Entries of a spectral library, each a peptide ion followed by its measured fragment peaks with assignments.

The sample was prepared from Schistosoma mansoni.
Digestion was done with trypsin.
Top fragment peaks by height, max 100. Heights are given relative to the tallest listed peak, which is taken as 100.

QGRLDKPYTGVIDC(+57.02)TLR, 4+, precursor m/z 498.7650
143.082|2
147.113|7
157.097|3 <int GV>
157.108|3 <y1-H2O>
157.134|2
159.076|5 <int TG>
161.092|2
169.098|3
170.040|2
170.609|2
173.128|4
173.550|2
175.119|38 <y1>
179.229|2
183.113|3
185.165|2
187.144|5 <int TL-CO>
192.103|2
197.129|5 <int TL-H2O>
197.814|2
199.180|3
199.449|9
199.460|2
209.140|2
215.139|3 <int TL>
229.118|3 <int LD>
233.129|16 <int PY-CO>
234.146|4
238.294|2
251.150|7
251.961|2
258.145|3 <int TGV>
261.124|8 <int PY>
268.095|2
271.177|5 <y2-NH3>
276.066|3 <int DC(+57.02)>
286.104|4
288.203|19 <y2>
305.648|2
315.178|6
343.068|2
344.160|3
345.225|3
350.220|4
389.250|31 <y3>
402.829|4
402.863|3
437.959|3
440.264|5
474.014|3
532.274|4
549.282|72 <y4>
552.289|4 <b5-H2O>
553.275|7 <b5-NH3>
555.287|6
570.299|37 <b5>
587.328|10
615.675|3
646.297|19 <y5-H2O>
664.307|100 <y5>
695.344|6
698.393|13 <b6>
719.370|3
724.442|3
777.395|22 <y6>
827.669|4
930.514|4
1611.150|9
1611.448|6
1886.802|6
Conf.: 99%

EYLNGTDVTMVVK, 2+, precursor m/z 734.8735
102.055|5 <a1>
104.053|7 <Imm-M>
110.071|13
120.081|5
129.102|24 <y1-H2O>
130.086|13 <y1-NH3>
136.076|35 <Imm-Y>
147.113|23 <y1>
169.097|2
173.129|2
175.119|5
183.113|6
183.149|11
198.592|8
199.071|2
202.086|3
211.144|6
213.087|2
220.097|2
223.156|2
226.119|3
228.135|10 <int LN>
246.181|15 <y2>
247.107|33
249.160|8 <int YL-CO>
251.151|6
256.093|2
260.143|2
265.118|100 <a2>
275.103|14 <b2-H2O>
277.156|2 <int YL>
285.156|2 <int LNG>
288.137|2
293.113|38 <b2>
314.153|2 <int VTM-H2O>
332.165|7 <int VTM>
341.182|2
345.249|10 <y3>
351.166|3
357.250|14
359.174|2
373.171|3 <int GTDV>
388.146|3 <int NGTD>
388.186|4 <b3-H2O>
423.197|3
429.181|2
431.232|3 <int VTMV>
432.258|2
442.241|2
447.193|6 <int DVTM>
457.210|5
476.289|10 <y4>
487.214|2
525.341|12
546.259|5
553.227|3
557.323|2
559.253|3 <b5-H2O>
577.338|26 <y5>
582.292|3
585.197|2
587.255|4
605.265|2
635.315|3
647.308|2
669.500|2
673.296|20
676.406|19 <y6>
684.264|3
686.319|4
687.403|4
702.284|4
704.327|5
716.718|2
719.368|6
755.382|2
757.414|2
771.382|2
783.333|4
786.472|4
791.433|28 <y7>
800.344|3
803.393|3
807.113|2
818.436|8
873.390|3
892.480|10 <y8>
931.512|5
949.506|40 <y9>
996.613|8
1028.500|3
1046.522|23 <y10-NH3>
1055.324|3
1063.543|56 <y10>
1099.481|10
1141.654|11
1145.268|3
1176.620|14 <y11>
1196.543|8
1212.697|10
Conf.: 99%

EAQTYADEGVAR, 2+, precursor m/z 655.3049
97.029|1
99.784|2
101.071|29 <Imm-Q>
102.055|3 <a1>
104.053|2
110.072|5
129.066|5
129.102|5
130.086|1
136.076|14 <Imm-Y>
145.097|1
147.076|1
147.113|1
153.066|1
155.082|9
158.092|1 <y1-NH3>
159.076|1
159.113|1
167.081|2
169.097|1
170.092|13
173.092|6 <a2>
175.119|14 <y1>
175.182|1
183.076|14 <b2-H2O>
184.108|3
185.092|6
187.145|1
200.103|8 <int AQ>
201.087|2 <b2>
202.118|1 <int QT-CO>
204.134|5
209.103|2
212.103|7 <int QT-H2O>
213.087|6
218.096|10
229.130|2 <y2-NH3>
230.114|3 <int QT>
234.826|1
237.124|2
238.329|1
246.090|11
246.156|7 <y2>
283.140|5
285.867|1
302.099|1 <int DEG>
303.526|2
311.135|20 <b3-H2O>
315.113|9
329.146|5 <b3>
330.145|2
333.122|3
341.194|5
345.225|1 <y3>
358.140|3
375.166|1
376.151|2
377.145|1
394.108|4
394.150|2
394.175|17
402.245|18 <y4>
412.181|12 <b4-H2O>
414.182|4
423.195|2
438.210|1
447.188|3
456.217|3
489.219|2
512.212|1
513.275|2 <y5-H2O>
529.240|4
531.289|50 <y5>
555.289|3
557.235|3
577.260|2
595.269|2
627.357|3
646.315|42 <y6>
677.779|2
693.350|4
717.353|100 <y7>
763.386|4
764.389|9
831.571|2
837.814|2
876.466|3
877.471|11
880.416|76 <y8>
959.813|2
963.448|2 <y9-H2O>
976.542|4
981.465|76 <y9>
1063.575|12
1092.494|4 <y10-NH3>
Conf.: 99%

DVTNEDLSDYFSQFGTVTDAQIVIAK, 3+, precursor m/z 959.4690
200.102|9 <int AQ>
201.124|10 <y2-NH3>
215.102|22 <b2>
218.150|41 <y2>
229.118|5 <int DL>
242.149|8 <int QI>
244.093|19 <int NE>
260.953|4
283.144|4
288.136|9
288.362|4
298.139|11 <b3-H2O>
316.150|11 <b3>
326.454|4
331.232|33 <y3>
345.140|6 <int TNE>
359.120|7 <int NED>
363.166|5 <int FSQ>
367.134|4
373.374|5
392.951|14
392.981|35
412.181|6 <b4-H2O>
415.988|4
416.177|11 <int TDAQ>
430.302|43 <y4>
431.187|51
437.486|4
443.141|7
459.863|4
460.169|22 <int TNED>
520.657|6
527.284|6
529.262|21
542.211|10 <b5-NH3>
543.388|9 <y5>
559.237|11 <b5>
628.330|17
657.233|6 <b6-NH3>
671.447|6 <y6>
673.376|6 <y13-NH3^2+>
675.261|8
716.262|6
742.477|13 <y7>
745.785|6
770.326|9 <b7-NH3>
787.346|9 <b7>
792.396|8
857.508|42 <y8>
971.397|6 <b9-H2O>
989.410|7 <b9>
1057.623|45 <y10>
1135.446|8 <b10-NH3>
1158.665|21 <y11>
1198.695|9
1215.689|67 <y12>
1281.513|10 <b11-H2O>
1346.717|9
1362.760|24 <y13>
1363.763|27 <y13 13C>
1474.802|8
1571.704|19
1571.915|100
1745.756|9
2270.583|14
Conf.: 99%